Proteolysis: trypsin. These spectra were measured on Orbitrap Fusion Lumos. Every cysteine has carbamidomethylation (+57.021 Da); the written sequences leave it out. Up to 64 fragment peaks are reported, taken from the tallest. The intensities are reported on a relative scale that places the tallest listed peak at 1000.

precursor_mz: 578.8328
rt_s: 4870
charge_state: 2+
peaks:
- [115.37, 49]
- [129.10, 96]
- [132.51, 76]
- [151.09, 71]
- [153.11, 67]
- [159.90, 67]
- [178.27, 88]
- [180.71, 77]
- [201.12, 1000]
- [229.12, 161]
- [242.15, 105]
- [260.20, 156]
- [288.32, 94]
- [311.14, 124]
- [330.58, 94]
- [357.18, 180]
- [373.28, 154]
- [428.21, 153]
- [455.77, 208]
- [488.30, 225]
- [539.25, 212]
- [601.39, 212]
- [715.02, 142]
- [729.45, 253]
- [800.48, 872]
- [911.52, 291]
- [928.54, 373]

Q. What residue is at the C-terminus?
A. It is lysine (K).

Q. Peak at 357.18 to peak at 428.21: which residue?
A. Observed 71.03, residue mass 71.04, matched to alanine (A).

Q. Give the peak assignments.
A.
260.20  y2
373.28  y3
488.30  y4
601.39  y5
729.45  y6
800.48  y7
928.54  y8
229.12  b2
357.18  b3
428.21  b4
129.10  y1-H2O
911.52  y8-NH3
455.77  y8-H2O++
539.25  b5-NH3
201.12  a2
242.15  internal LQ

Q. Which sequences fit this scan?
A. DLQAQIDILK (almost certain, 99%)